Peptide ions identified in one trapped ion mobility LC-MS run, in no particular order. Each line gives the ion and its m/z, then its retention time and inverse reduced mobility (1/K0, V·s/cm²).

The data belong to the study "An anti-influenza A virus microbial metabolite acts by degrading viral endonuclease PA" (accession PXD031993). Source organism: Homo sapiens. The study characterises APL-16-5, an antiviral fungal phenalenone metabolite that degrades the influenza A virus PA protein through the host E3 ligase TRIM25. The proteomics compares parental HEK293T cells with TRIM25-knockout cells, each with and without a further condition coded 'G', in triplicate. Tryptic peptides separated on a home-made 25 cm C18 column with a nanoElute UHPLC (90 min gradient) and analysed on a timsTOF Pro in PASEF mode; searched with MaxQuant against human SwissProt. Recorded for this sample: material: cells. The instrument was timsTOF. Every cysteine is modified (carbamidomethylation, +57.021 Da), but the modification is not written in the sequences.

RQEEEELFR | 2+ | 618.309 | 19.8 min | 0.947
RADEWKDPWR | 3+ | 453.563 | 25.7 min | 0.790
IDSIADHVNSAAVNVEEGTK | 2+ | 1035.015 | 38.0 min | 1.189
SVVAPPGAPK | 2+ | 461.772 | 17.7 min | 0.782
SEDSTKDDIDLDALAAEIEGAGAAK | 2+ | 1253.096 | 76.2 min | 1.317
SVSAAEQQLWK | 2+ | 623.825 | 34.5 min | 0.932
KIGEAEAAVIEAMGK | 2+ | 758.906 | 46.7 min | 1.054
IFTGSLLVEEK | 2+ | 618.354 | 47.4 min | 0.964
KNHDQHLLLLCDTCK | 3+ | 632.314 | 24.2 min | 0.857
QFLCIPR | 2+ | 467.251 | 44.6 min | 0.821
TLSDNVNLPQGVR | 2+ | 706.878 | 36.8 min | 0.994
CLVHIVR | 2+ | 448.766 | 20.6 min | 0.840
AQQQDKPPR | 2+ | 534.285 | 3.2 min | 0.862
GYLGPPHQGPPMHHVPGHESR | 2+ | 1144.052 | 13.1 min | 1.241
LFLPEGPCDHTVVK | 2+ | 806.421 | 42.6 min | 1.086
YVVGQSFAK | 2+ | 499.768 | 25.6 min | 0.852
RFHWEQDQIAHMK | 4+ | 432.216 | 25.1 min | 0.761
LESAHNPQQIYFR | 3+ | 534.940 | 27.8 min | 0.815
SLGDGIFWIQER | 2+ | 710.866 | 72.0 min | 1.001
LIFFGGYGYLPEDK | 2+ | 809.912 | 76.8 min | 1.083
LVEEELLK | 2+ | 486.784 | 37.0 min | 0.842
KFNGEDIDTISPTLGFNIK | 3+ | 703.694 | 67.6 min | 0.893
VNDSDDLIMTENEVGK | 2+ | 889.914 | 40.5 min | 1.097
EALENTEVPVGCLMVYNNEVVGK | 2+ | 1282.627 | 69.5 min | 1.331
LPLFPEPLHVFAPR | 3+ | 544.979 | 76.3 min | 0.937
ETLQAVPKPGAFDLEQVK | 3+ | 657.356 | 51.1 min | 0.892
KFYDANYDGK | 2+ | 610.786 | 14.7 min | 0.932
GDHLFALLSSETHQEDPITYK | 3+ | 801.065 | 58.2 min | 0.984
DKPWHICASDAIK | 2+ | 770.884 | 30.0 min | 1.040
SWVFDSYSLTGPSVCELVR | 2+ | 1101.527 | 80.9 min | 1.230
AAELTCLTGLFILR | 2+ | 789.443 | 85.2 min | 1.087
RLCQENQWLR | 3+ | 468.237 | 24.8 min | 0.767
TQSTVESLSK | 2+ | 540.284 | 12.1 min | 0.867
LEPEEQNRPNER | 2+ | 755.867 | 7.4 min | 0.999
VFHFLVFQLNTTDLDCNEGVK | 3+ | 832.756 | 79.5 min | 0.988
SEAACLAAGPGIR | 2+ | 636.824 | 28.3 min | 0.916
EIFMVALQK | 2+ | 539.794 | 56.3 min | 0.877
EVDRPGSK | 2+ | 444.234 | 4.4 min | 0.783
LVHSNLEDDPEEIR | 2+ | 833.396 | 25.1 min | 1.092
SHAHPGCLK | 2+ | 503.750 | 3.0 min | 0.847
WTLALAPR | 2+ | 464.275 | 52.7 min | 0.822
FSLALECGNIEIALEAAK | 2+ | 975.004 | 80.4 min | 1.202
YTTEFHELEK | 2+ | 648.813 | 22.8 min | 0.967
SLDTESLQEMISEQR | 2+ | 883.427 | 60.2 min | 1.097